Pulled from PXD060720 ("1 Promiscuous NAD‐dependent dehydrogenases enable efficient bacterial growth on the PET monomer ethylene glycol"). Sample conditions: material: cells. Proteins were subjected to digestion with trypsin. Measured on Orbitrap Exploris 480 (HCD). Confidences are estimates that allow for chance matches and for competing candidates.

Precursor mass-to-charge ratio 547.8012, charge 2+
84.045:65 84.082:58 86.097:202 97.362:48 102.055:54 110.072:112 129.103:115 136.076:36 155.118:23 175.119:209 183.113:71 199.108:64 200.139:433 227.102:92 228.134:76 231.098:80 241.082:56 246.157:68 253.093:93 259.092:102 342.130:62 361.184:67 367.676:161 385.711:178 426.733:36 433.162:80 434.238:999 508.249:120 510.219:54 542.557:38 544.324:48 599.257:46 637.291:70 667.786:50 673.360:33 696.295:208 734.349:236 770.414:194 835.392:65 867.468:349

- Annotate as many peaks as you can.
  y1 (175.119); y4 (544.324); y5 (673.360); y6 (770.414); y6++ (385.711); y7 (867.468); y7++ (434.238); b2 (228.134); a2 (200.139); int PE-CO (199.108); int PE (227.102); immonium E-H2O (84.045); immonium L/I (86.097); immonium E (102.055)

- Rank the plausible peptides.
  - NLPPEQIQR (very high, 99%)
Likely interfering peptide: EETPEFADR (2+, m/z 547.24): b2 (259.092); y3 (361.184); y4 (508.249); y5 (637.291); y6 (734.349); y7 (835.392)